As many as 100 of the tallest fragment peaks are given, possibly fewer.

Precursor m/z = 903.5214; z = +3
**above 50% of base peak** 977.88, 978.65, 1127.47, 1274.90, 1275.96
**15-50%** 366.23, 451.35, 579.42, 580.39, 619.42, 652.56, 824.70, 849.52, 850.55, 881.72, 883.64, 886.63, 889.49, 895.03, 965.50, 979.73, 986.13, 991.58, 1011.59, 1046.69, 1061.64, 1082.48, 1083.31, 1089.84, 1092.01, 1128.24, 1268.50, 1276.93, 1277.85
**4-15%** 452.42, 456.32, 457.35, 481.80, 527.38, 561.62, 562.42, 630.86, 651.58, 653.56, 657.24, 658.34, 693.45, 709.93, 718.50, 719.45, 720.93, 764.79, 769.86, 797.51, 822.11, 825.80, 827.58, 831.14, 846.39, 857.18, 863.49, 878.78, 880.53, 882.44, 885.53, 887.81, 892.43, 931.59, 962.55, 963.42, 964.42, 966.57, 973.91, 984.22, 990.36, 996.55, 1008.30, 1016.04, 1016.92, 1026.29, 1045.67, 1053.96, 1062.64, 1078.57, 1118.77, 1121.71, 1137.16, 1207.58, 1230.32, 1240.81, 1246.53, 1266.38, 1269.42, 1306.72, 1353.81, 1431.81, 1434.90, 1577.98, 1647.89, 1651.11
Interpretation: (tmtpro)-QADVMIVAGTLTNK(tmtpro)MAPALR 0.99
Modified residues: a TMTpro tag on the N-terminus and a TMTpro tag on K14
Monoisotopic mass: 2707.5374 Da
Share of listed intensity explained: 14%
Bond coverage: 9 of 19
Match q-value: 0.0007
From protein: NADH dehydrogenase [ubiquinone] iron-sulfur protein 7, mitochondrial (Ndufs7, F7ELE5)
Protein positions: 174-193
Species: Rattus norvegicus
Neutral mass: 2707.542 Da
Order not fixed by the main ion series: Q1-D3, A8-T10, L11-K14, P17-R20
Labelled peaks: y4 456.32; y5 +A 527.38; y6 +M 658.34; y10++ 709.93; y13 +AGT 1647.89; y13++ 824.70; y17++ 1045.67; b3 +(tmtpro)-QAD 619.42; b4 +V 718.50; b5 +M 849.52; b6 +I 962.55; b7 +V 1061.64; b14++ 1026.29; b16++ +MA 1127.47; b7 13C 1062.64

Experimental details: Species of origin: Rattus norvegicus. Experimental condition: material: neurointermediate lobe of pituitary; strain: Sprague Dawley; fraction: 12. Proteolysis: trypsin. The spectra come from Orbitrap Fusion Lumos, and fragmentation was by CID. Fragment masses are of low resolution, good to about 0.5 m/z.